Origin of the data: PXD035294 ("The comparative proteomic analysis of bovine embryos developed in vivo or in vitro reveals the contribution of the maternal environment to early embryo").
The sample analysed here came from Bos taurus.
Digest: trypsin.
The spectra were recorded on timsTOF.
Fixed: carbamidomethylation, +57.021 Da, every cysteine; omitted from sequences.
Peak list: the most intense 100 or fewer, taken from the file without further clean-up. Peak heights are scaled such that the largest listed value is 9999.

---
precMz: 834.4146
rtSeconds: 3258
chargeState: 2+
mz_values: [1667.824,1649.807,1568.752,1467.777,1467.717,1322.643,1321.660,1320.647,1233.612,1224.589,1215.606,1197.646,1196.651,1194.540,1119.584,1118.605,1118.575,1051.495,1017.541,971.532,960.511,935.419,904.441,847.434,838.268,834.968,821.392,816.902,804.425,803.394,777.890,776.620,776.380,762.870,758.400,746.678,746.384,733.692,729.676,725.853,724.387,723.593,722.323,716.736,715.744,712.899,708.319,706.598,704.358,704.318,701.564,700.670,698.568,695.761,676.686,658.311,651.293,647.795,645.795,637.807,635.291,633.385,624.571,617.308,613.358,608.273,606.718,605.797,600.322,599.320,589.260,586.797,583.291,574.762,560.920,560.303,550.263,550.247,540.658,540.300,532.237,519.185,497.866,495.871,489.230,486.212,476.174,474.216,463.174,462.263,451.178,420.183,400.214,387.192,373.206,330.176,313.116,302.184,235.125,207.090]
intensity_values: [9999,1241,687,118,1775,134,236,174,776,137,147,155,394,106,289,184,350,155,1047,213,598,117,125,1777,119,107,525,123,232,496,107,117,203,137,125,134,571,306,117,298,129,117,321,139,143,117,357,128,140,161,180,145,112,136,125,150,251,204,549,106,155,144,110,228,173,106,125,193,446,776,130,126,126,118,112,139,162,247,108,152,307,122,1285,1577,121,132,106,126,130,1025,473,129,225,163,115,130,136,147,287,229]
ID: VTFSDTGITFHSVTR
Conf.: 99%
Mods: none
Elemental formula: C74H114N20O24
Theoretical neutral mass: 1666.8315 Da
Precursor error: -10.1 ppm
Share of listed intensity explained: 62%
Cleavages seen: 11 of 14
Order taken from the database: S12-R15
What each peak is:
b3-H2O	330.18
int(TGIT)	373.21
int(TFSD)	451.18
y4	462.26
b5-H2O	532.24
b5	550.25
y5	599.32
y5 13C	600.32
y11++	617.31
b6	651.29
b7	708.32
y13-NH3++	725.85
y6	746.38
y14-NH3++	776.38
b8-H2O	803.39
b8	821.39
y7	847.43
b9-H2O	904.44
y8	960.51
y9	1017.54
b10-H2O	1051.50
y10	1118.61
y11-H2O	1215.61
y11	1233.61
y12	1320.65
y12 13C	1321.66
y13	1467.72
y14	1568.75
precursor	1667.82